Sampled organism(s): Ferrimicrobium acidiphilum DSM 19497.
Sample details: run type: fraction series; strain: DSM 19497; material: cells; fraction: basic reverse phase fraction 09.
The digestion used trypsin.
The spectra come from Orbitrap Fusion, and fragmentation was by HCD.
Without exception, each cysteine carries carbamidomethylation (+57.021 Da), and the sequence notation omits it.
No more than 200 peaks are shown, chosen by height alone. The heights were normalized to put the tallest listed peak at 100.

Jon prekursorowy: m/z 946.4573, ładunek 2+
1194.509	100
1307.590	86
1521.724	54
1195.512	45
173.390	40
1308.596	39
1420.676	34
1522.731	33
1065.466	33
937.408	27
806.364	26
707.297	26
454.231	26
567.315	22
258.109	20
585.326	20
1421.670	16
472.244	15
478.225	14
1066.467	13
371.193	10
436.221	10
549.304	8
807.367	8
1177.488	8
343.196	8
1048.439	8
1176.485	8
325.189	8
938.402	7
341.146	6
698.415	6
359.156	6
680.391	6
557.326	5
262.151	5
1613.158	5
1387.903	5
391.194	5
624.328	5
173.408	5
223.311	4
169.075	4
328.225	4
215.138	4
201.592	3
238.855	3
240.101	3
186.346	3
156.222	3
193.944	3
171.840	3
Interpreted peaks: y2 262.151; y3 391.194; y4 478.225; y6 707.297; y7 806.364; y8 937.408; y9 1065.466; y10 1194.509; y11 1307.590; y12 1420.676; y13 1521.724; b3 258.109; b4 371.193; b5 472.244; b6 585.326; b7 698.415; y9-NH3 1048.439; y10-NH3 1177.488; b3-H2O 240.101; b5-H2O 454.231; b6-H2O 567.315; a4 343.196; internal IT 215.138; internal ITL 328.225; y7 13C 807.367; y9 13C 1066.467; y10 13C 1195.512; y11 13C 1308.596; y12 13C 1421.670; y13 13C 1522.731
Sequence: EGAITLIEQMVNDSQ[Deamidated]SR
Estimated confidence: 99%
Modifications: deamidation on Q15
Formula: C77H130N22O31S
Monoisotopic mass: 1890.8993 Da
Error: +0.4 ppm
Backbone bonds with an ion: 12 of 16
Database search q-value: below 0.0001
Protein match: Cell wall synthesis protein Wag31 (FEAC_18950, A0A0D8FTG4)
Residues: 556-572